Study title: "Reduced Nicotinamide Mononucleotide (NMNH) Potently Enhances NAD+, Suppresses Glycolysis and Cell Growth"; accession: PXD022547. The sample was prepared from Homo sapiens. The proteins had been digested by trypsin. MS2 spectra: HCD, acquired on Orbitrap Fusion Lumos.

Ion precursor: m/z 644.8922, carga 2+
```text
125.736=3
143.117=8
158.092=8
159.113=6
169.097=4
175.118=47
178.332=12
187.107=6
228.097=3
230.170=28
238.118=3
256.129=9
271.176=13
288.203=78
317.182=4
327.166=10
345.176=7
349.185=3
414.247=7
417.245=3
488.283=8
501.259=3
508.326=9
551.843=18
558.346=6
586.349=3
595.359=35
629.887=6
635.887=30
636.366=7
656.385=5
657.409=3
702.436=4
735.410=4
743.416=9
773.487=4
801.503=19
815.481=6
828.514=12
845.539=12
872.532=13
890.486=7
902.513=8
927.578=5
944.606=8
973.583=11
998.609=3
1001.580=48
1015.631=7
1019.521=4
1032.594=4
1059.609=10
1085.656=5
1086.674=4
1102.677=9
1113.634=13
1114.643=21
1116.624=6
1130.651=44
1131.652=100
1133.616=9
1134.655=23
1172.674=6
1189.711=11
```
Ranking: {"VSSAVK(+229.16)AELR": 0.99}
Formula: C53[13C]4H102N15[15N]O17 | Precursor mass error: -1.2 ppm | Backbone bonds with an ion: 9 of 9 | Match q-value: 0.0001 | Source protein: Serine/threonine-protein phosphatase 2A 65 kDa regulatory subunit A alpha isoform (PPP2R1A, P30153) | Residues: 158-167 | Organism: Homo sapiens | Neutral mass: 1287.770 Da | Order not fixed by the main ion series: none
Ions assigned:
y(1)-NH3: 158.092
a(2): 159.113
b(2)-H2O: 169.097
y(1): 175.118
b(2): 187.107
whole tag: 230.170
b(3)-H2O: 256.129
y(2)-NH3: 271.176
y(2): 288.203
a(4): 317.182
b(4)-H2O: 327.166
b(4): 345.176
y(3): 417.245
y(4): 488.283
y(7)^2: 508.326
y(8)^2: 551.843
int(K(+229.16)AE): 558.346
y(9)-H2O^2: 586.349
y(9)^2: 595.359
p-H2O^2: 635.887
int(VK(+229.16)AE): 657.409
b(6): 801.503
y(5)-NH3: 828.514
y(5): 845.539
b(7): 872.532
y(6)-NH3: 927.578
y(6): 944.606
a(8): 973.583
y(7)-NH3: 998.609
b(8): 1001.580
y(8)-NH3: 1085.656
y(8): 1102.677
y(9)-NH3: 1172.674
y(9): 1189.711